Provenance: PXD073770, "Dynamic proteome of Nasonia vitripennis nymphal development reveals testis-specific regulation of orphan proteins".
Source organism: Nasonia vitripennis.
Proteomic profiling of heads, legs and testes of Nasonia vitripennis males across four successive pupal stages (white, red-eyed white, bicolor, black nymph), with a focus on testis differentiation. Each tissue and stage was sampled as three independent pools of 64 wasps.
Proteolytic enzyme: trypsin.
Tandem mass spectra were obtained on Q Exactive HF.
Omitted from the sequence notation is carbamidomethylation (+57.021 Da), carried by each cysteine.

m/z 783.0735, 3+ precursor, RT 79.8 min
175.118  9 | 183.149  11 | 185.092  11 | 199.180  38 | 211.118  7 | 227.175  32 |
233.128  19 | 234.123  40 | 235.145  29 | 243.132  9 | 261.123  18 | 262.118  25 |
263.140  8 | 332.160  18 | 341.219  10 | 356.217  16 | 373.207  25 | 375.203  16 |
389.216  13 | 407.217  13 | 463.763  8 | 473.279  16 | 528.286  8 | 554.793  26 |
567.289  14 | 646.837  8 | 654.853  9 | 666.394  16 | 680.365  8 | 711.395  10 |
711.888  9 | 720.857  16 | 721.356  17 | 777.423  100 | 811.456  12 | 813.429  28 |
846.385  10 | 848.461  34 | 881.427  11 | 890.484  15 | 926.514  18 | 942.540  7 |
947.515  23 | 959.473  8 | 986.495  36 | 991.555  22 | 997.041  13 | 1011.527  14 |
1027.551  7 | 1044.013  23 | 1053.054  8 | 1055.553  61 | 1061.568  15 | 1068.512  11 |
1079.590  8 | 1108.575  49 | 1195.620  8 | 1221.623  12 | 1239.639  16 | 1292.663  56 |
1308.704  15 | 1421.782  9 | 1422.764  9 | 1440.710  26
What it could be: {"ARPLLDM(+15.99)LEPSPYAPISAFSR": 0.99}
Precursor error: -2.4 ppm
Bonds covered: 12 of 20
From protein: Myofilin (100120906, A0A7M7H4W4)
Protein positions: 182-202
Measured neutral mass: 2346.199 Da
Residues whose order the peaks leave open: A1-D6, S17-S20
Annotated peaks: 175.118 y(1) | 567.289 y(5) | 680.365 y(6) | 777.423 y(7) | 389.216 y(7)^2 | 848.461 y(8) | 1011.527 y(9) | 1108.575 y(10) | 554.793 y(10)^2 | 1195.620 y(11) | 1292.663 y(12) | 646.837 y(12)^2 | 666.394 b(6) | 813.429 b(7) | 407.217 b(7)^2 | 926.514 b(8) | 463.763 b(8)^2 | 1055.553 b(9) | 528.286 b(9)^2 | 1239.639 b(11) | 211.118 b(2)-NH3 | 991.555 b(9)-CH4SO | 1221.623 b(11)-H2O | 185.092 int PS | 199.180 int LL-CO | 227.175 int LL | 233.128 int PY-CO | 243.132 int LE | 261.123 int PY | 332.160 int PYA